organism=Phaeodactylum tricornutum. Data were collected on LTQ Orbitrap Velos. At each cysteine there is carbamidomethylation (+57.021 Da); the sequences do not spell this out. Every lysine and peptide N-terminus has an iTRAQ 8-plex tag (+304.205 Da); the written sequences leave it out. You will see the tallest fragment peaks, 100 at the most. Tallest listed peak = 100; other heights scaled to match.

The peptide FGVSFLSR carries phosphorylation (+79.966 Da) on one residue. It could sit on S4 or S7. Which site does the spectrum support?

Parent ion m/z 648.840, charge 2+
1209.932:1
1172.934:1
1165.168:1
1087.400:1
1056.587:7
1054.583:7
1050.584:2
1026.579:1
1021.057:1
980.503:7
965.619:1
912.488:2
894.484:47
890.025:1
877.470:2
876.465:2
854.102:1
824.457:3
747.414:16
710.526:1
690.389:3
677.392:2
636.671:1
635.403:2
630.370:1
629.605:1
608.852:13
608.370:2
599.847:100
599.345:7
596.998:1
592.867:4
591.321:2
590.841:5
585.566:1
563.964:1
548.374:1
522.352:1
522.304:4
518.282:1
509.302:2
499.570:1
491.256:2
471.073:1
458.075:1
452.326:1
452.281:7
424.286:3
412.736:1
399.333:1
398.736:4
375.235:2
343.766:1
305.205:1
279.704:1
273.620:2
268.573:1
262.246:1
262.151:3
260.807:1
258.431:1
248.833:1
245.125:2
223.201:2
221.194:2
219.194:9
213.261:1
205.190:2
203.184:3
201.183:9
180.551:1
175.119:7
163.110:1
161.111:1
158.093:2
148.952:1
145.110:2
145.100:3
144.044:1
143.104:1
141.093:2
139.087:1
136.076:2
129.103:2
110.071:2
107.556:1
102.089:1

site: S4 | peptide: FGVS(ph)FLSR. The assignment to S4 agrees with y2 at 262.151, y3 at 375.235 and y4 at 522.304, while the assignment to S7 does not.

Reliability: 0.99
Peak labels: y1 at 175.119, y2 at 262.151, y3 at 375.235, y4 at 522.304, b1 at 452.281, b2 at 509.302, b3 at 608.370, y1-NH3 at 158.093, y2-NH3 at 245.125, y5-H3PO4 at 591.321, y6-H3PO4 at 690.389, y7-H3PO4 at 747.414, b4-H3PO4 at 677.392, b5-H3PO4 at 824.457, a1 at 424.286, precursor-H3PO4++ at 599.847